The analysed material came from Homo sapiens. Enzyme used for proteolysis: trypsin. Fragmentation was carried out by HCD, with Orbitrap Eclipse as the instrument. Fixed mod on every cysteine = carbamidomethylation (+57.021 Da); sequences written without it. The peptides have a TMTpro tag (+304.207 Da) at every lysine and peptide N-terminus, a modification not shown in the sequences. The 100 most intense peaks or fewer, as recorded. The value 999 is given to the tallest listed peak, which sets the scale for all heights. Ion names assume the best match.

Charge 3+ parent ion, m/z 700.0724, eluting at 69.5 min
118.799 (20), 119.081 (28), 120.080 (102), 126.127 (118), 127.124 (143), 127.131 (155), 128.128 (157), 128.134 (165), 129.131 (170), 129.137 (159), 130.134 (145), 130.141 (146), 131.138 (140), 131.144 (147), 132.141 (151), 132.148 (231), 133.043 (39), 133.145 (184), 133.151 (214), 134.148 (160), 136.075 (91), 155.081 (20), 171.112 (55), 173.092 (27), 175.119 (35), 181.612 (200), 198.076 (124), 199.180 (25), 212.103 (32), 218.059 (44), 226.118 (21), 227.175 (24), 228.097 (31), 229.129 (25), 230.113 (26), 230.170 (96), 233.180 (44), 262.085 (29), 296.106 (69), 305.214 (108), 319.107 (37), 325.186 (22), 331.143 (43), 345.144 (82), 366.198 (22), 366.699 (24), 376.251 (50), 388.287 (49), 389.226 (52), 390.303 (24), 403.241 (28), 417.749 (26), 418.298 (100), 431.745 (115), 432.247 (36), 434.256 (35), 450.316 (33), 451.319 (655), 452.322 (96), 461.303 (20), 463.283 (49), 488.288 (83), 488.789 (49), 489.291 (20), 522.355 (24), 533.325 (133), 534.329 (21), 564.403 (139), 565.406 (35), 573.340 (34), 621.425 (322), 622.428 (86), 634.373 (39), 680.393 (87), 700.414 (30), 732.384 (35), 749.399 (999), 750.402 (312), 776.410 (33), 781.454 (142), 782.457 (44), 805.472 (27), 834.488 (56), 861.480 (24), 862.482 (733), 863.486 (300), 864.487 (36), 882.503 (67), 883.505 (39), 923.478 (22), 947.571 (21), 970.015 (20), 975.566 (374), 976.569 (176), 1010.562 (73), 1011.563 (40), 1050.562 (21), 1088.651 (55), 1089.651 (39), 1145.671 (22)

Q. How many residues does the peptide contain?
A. It contains 14 residues.

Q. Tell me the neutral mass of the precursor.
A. In daltons, 2097.195, from (m/z − 1.00728) × 3.

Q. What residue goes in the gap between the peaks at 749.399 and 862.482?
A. With a residue mass of 113.084, leucine or isoleucine (L/I) matches the gap of 113.083.

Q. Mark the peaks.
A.
| m/z | ion |
|---|---|
| 126.127 | reporter ion |
| 127.124 | reporter ion |
| 127.131 | reporter ion |
| 128.128 | reporter ion |
| 128.134 | reporter ion |
| 129.131 | reporter ion |
| 129.137 | reporter ion |
| 130.134 | reporter ion |
| 130.141 | reporter ion |
| 131.138 | reporter ion |
| 131.144 | reporter ion |
| 132.141 | reporter ion |
| 132.148 | reporter ion |
| 133.043 | Imm-C(cam) |
| 133.145 | reporter ion |
| 133.151 | reporter ion |
| 134.148 | reporter ion |
| 155.081 | internal AT-H2O |
| 171.112 | internal LG |
| 173.092 | internal AT |
| 199.180 | internal IL-CO |
| 212.103 | internal GAT-H2O |
| 218.059 | internal CG |
| 227.175 | internal IL |
| 230.113 | internal GAT |
| 262.085 | internal TC |
| 305.214 | tag ion |
| 319.107 | internal TCG |
| 331.143 | internal CGL |
| 390.303 | a1 |
| 418.298 | b1 |
| 451.319 | y1 |
| 452.322 | y1 M+1 |
| 533.325 | b2 |
| 534.329 | b2 M+1 |
| 564.403 | y2 |
| 565.406 | y2 M+1 |
| 621.425 | y3 |
| 622.428 | y3 M+1 |
| 634.373 | b3 |
| 749.399 | b4 |
| 750.402 | b4 M+1 |
| 781.454 | y4 |
| 782.457 | y4 M+1 |
| 834.488 | a5 |
| 862.482 | b5 |
| 863.486 | b5 M+1 |
| 864.487 | b5 M+2 |
| 882.503 | y5 |
| 883.505 | y5 M+1 |
| 947.571 | a6 |
| 975.566 | b6 |
| 976.569 | b6 M+1 |
| 1010.562 | y7 |
| 1011.563 | y7 M+1 |
| 1088.651 | b7 |
| 1089.651 | b7 M+1 |
| 1145.671 | b8 |

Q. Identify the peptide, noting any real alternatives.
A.
  LDTDILLGATCGLK: confident

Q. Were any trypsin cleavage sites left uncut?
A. None present.